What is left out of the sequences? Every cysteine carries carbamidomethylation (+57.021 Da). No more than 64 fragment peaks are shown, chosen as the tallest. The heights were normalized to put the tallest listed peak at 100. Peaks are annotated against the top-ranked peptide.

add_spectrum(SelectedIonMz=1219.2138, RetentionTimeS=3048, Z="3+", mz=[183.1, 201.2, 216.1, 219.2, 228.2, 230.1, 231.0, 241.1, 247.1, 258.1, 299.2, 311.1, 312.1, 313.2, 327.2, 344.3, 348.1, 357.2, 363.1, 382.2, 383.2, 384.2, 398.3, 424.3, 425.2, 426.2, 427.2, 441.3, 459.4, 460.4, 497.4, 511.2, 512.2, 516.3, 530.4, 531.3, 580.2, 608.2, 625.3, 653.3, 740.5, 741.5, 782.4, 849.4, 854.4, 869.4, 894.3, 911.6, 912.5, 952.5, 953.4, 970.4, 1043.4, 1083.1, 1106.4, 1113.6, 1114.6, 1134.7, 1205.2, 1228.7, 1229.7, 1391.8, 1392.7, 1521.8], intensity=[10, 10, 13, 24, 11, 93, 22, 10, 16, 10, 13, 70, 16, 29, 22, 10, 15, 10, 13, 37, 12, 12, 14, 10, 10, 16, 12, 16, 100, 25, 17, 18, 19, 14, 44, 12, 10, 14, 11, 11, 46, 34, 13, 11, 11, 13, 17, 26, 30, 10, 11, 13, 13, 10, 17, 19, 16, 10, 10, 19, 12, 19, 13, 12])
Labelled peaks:
  459.4 y4
  230.1 y4 2+
  530.4 y5 +A
  740.5 y7 +PI
  854.4 y8 +N
  911.6 y9 +G
  1113.6 y11 +SD
  1228.7 y12 +D
  1391.8 y13 +Y
  311.1 b2 +YM(ox)
  382.2 b3 +A
  511.2 b4 +E
  625.3 b5 +N
  894.3 b8 +PTA
  344.3 y3-H2O
  441.3 y4-H2O
  608.2 b5-NH3
  383.2 b3 isotope
  460.4 y4 isotope
  531.3 y5 isotope
  1114.6 y11 isotope
  1229.7 y12 isotope
  1392.7 y13 isotope
ID: YM(ox)AENPTAGVVQEEEEDNLEYDSDGNPIAPSKK (prob. 90%)
Elemental formula: C154H235N39O62S; Theoretical neutral mass: 3654.6155 Da; Mass error: +1.1 ppm; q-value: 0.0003; Taxon: Mus musculus; Residues whose order the peaks leave open: Y1-M2, P6-A8, G9-E20, S23-D24, P27-I28, P30-K33

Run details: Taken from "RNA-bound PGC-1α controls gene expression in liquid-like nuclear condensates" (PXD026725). The sample analysed here came from Mus musculus. Proteins were cut into peptides with trypsin. MS2 resolution: low (0.5 m/z tolerance).